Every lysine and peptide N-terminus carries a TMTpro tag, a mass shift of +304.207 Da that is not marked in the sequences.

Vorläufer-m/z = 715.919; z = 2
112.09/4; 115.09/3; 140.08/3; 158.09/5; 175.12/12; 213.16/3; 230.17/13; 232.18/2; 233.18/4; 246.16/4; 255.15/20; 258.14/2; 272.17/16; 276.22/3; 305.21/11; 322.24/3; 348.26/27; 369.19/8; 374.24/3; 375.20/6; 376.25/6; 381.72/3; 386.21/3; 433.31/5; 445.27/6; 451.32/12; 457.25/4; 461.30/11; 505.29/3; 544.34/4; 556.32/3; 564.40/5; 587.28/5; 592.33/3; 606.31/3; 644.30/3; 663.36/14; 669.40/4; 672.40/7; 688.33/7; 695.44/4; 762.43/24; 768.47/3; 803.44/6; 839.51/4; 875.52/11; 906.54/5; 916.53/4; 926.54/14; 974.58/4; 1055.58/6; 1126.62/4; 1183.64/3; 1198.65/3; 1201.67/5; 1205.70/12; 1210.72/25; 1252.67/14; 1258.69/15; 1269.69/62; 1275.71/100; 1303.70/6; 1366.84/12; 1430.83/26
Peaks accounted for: y1+ +R (175.12), y2+ +P (272.17), y3+ +N (386.21), y4+ +A (457.25), y5+ +V (556.32), y6+ +I (669.40), y7+ +V (768.47), y8+ +A (839.51), y9+ +S (926.54), y10+ +E (1055.58), b1+ +A (376.25), b2+ +E (505.29), b3+ +S (592.33), b4+ +A (663.36), b5+ +V (762.43), b6+ +I (875.52), b7+ +V (974.58), y1-NH3+ (158.09), y2-NH3+ (255.15), y3-NH3+ (369.19), a1+ (348.26), precursor+ (1430.83), internal SAV (258.14), imm R-NH3 (112.09), tag ion (305.21)
Peptide: AESAVIVANPR
Assignment confidence: 99%
Formula: C56[13C]7H108N16[15N]2O19
Cleavages seen: 10 of 10
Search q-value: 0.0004
From protein: Reticulon-4 (RTN4, Q9NQC3)
Observed mass: 1429.823 Da
Order not shown by the fragments: none

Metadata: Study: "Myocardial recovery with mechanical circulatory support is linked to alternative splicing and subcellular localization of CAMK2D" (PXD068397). Derived from Homo sapiens. Protease used: trypsin. The peptides were measured on Q Exactive HF-X. Fragment m/z values are singly charged equivalents where a charge could be assigned, and as recorded otherwise.